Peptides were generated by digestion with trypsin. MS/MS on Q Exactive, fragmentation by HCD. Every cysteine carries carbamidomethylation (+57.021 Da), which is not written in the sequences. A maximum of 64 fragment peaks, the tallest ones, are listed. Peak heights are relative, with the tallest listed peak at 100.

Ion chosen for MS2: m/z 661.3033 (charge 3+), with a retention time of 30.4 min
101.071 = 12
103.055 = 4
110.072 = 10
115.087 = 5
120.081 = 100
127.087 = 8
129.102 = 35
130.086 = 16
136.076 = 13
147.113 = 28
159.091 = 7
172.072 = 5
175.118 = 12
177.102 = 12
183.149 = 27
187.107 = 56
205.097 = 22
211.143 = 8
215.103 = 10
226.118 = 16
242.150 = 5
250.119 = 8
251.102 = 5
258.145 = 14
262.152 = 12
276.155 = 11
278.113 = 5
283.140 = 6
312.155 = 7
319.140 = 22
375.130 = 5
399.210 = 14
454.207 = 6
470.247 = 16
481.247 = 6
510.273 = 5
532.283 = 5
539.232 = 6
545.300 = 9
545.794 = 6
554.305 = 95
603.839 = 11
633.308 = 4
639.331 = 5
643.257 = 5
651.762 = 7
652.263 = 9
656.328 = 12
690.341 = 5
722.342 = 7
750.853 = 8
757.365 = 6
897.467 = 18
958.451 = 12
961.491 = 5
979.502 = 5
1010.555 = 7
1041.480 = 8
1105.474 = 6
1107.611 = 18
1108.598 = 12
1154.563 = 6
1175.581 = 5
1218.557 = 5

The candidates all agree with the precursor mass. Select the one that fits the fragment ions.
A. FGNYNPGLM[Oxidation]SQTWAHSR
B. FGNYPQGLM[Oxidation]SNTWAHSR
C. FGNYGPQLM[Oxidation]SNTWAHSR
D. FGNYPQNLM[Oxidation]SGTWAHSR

Selected: C, FGNYGPQLM[Oxidation]SNTWAHSR. Matched b and y ions: 9 for A, 12 for B, 14 for C and 9 for D.

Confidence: high, 99%
Peaks accounted for: immonium Q 101.071, immonium H 110.072, immonium F 120.081, immonium Y 136.076, immonium W 159.091, y1 175.118, a2 177.102, b2 205.097, y2 262.152, GPQ internal 283.140, b3 319.140, y3 399.210, y4 470.247, b5 539.232, y5 656.328, y12-CH4SO++ 690.341, y12++ 722.342, y13++ 750.853, y6 757.365, y8 958.451, y9-CH4SO 1041.480, y9 1105.474, y10-CH4SO 1154.563, y10 1218.557